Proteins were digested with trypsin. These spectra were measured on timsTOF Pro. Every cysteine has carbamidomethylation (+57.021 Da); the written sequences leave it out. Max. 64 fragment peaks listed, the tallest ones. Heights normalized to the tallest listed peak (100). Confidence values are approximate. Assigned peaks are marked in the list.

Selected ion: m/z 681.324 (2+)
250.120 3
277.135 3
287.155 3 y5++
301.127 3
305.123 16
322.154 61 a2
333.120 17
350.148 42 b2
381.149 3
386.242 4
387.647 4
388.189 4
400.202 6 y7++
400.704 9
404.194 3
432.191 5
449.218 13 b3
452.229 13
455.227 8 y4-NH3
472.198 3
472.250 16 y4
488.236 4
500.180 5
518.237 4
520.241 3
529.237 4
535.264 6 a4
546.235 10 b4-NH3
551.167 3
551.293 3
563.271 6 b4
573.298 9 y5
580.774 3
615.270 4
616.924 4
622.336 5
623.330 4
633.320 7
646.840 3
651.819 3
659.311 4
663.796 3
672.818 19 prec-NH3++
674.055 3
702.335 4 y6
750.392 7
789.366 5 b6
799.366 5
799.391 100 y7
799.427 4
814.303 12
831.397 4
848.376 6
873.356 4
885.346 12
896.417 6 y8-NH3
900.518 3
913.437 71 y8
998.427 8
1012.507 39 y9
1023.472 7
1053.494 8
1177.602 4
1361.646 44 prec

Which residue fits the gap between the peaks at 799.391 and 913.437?
The residue matching the gap of 114.046 is asparagine (N), residue mass 114.043.

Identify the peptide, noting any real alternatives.
WYVNPETPAER (firm)

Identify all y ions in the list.
y4, y5, y6, y7, y8 and y9.

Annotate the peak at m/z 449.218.
The peak at m/z 449.218 is the ion b3, which here means the first 3 residues (WYV), charge 1+.

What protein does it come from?
DUF3576 domain-containing protein (CCNA_03864, A0A0H3CEJ8), residues 102 to 112.

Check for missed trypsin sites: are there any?
None.